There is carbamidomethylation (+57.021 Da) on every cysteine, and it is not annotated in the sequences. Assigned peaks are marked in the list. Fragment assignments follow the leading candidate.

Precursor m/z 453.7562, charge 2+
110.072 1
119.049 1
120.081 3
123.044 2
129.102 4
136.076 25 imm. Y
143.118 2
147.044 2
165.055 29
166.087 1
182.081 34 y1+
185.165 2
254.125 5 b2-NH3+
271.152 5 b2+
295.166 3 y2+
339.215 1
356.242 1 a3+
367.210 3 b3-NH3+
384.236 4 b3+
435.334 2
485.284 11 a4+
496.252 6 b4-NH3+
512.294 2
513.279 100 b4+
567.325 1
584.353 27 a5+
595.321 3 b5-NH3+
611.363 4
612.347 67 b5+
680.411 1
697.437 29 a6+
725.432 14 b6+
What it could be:
1) NRLEVIY	high, 99%
Elemental formula: C41H67N11O12
Precursor mass error: +0.9 ppm
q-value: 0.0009
Protein: NADH dehydrogenase [ubiquinone] iron-sulfur protein 3, mitochondrial (nuo-2, Q86NC2)
Organism: Caenorhabditis elegans
Precursor neutral mass: 905.498 Da
Cleavage: one end was not made by the enzyme
Order taken from the database: N1-R2

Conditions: The sample is from Caenorhabditis elegans. Sample details: strain: syp-4::ha(ie29); gfp::cosa-1(meIs8); genotype: HA-tagged SYP-4, GFP-tagged COSA-1; material: meiotic nuclei from germline; time: young adult (48 hours after L1); medium: peptone-enriched nematode growth medium with E. coli OP50; treatment: bait: anti-HA antibody (SYP-4::HA); extract: anti-HA immunoprecipitation, in-gel digestion. The proteins underwent chymotrypsin digestion.